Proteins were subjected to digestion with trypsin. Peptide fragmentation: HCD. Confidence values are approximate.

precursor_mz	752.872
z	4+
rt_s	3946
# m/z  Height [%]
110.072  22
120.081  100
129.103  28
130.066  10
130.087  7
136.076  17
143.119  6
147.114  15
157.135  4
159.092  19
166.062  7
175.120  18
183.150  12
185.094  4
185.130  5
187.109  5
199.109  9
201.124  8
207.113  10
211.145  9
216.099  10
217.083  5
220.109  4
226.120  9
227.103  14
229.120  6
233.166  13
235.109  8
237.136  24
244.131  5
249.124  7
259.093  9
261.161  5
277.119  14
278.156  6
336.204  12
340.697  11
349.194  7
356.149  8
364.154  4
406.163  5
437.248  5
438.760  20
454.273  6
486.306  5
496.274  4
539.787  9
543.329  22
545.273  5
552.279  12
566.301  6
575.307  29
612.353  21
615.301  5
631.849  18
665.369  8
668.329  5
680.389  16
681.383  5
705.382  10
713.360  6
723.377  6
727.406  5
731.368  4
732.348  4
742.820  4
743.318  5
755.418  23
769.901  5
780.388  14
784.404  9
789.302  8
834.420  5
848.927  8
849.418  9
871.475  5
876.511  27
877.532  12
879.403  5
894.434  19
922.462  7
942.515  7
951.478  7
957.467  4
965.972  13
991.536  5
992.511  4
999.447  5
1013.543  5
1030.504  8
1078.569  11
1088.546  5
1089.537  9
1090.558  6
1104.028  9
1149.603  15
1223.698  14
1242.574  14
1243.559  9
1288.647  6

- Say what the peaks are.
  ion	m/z
y1	175.120
y4	486.306
y5	543.329
y6	680.389
y6^2	340.697
y8	876.511
y8^2	438.760
y9	991.536
y9^2	496.274
y10	1078.569
y10^2	539.787
y11	1149.603
y11^2	575.307
y12^2	631.849
y13^2	705.382
y14^2	769.901
y15^2	834.420
y25^3	922.462
b2	244.131
b4	454.273
b11	1242.574
b17^2	965.972
y11-18^2	566.301
b2-18	226.120
b2-17	227.103
b4-17	437.248
b8-17	894.434
internal IA-28	157.135
internal PL-28	183.150
internal PS	185.094
internal IA	185.130
internal PT	199.109
internal VE-28	201.124
internal PL	211.145
internal SE	217.083
internal VE	229.120
internal FI-28	233.166
internal VH	237.136
internal EF-28	249.124
internal EE	259.093
internal FI	261.161
internal EF	277.119
internal EEF	406.163
imm(H)	110.072
imm(F)	120.081
imm(W)	159.092

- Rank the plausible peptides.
  DKPLPSWSESDVEEFIASDPVHGPTLR 0.99

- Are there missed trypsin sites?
  Missed sites: 0.